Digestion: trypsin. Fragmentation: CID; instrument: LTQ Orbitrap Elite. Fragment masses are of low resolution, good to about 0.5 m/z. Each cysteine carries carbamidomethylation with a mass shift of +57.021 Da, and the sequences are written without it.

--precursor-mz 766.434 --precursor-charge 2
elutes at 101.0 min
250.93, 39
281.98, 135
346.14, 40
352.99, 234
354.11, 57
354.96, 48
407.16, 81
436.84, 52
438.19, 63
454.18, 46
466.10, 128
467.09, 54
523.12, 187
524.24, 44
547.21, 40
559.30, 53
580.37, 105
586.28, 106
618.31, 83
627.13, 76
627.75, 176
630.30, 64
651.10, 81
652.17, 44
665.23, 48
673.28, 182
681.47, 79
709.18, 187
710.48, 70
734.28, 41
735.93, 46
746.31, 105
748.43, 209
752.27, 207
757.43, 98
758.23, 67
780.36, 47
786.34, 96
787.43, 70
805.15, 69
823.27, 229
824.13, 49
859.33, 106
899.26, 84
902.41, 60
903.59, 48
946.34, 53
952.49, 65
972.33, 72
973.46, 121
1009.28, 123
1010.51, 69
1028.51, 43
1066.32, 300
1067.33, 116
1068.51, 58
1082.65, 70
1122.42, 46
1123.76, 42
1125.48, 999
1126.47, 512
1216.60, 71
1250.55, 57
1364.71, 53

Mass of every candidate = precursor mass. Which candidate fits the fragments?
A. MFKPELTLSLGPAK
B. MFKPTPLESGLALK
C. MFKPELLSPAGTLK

C: MFKPELLSPAGTLK. Per candidate, the matched b and y ions number 9 for A, 4 for B and 11 for C.

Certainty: confident, 99%
Peak assignments:
| m/z | ion |
|---|---|
| 250.93 | a2 |
| 407.16 | b3 |
| 586.28 | y6 |
| 618.31 | y12-H2O²⁺ |
| 627.75 | y12²⁺ or b12-H2O²⁺ |
| 673.28 | y7 |
| 746.31 | b6 |
| 757.43 | precursor-H2O²⁺ |
| 786.34 | y8 |
| 859.33 | b7 |
| 946.34 | b8 |
| 1028.51 | y10 |
| 1125.48 | y11 |
| 1126.47 | y11 iso1 |